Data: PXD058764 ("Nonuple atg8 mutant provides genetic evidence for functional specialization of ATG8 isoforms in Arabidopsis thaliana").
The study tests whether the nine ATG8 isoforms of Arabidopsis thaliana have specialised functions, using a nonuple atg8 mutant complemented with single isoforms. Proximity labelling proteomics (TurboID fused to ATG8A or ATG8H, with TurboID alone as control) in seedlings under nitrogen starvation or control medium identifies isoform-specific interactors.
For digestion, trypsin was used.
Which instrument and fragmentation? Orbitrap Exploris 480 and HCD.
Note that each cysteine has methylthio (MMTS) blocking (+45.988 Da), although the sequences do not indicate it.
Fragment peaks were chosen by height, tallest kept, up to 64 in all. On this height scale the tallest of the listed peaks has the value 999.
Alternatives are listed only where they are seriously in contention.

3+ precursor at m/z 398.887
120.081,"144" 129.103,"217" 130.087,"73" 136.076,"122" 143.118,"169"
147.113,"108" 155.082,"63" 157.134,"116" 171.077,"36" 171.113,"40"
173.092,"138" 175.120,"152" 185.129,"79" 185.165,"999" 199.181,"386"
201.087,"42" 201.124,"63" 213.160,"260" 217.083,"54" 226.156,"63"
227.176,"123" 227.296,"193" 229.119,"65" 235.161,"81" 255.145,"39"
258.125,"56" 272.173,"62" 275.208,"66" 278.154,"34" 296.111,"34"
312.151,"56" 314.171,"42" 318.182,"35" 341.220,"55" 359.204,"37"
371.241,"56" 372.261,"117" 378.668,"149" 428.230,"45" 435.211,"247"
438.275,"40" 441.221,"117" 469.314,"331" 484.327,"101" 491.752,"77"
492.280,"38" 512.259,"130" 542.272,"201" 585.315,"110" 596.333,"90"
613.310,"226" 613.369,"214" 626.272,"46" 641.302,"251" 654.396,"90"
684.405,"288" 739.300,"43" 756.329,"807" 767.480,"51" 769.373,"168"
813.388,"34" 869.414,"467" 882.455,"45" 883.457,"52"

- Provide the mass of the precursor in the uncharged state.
  With 1.00728 as the proton mass, (m/z − 1.00728) × 3 = 1193.639 Da.

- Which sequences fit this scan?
  1. VIILDEAHER | 95%

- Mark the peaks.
  y1 +R at 175.120, y3 +HE at 441.221, y4 +A at 512.259, y5 +E at 641.302, y6 +D at 756.329, y6(2+) at 378.668, y7 +L at 869.414, y7(2+) at 435.211, y8(2+) +I at 491.752, b2 +VI at 213.160, y5-H2O(2+) at 312.151, y6-NH3 at 739.300, a2 at 185.165, int EA-CO at 173.092, int II-CO at 199.181, int EA at 201.087, int LD-CO at 201.124, int II at 227.176, int LD at 229.119

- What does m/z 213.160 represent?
  The identity of the m/z 213.160 peak is b2: the first 2 residues (VI), charge 1+.

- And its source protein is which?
  Probable pre-mRNA-splicing factor ATP-dependent RNA helicase DEAH2 (At3g62310, Q9LZQ9), residues 183 to 192 (not unique: other genes encoding it, 17).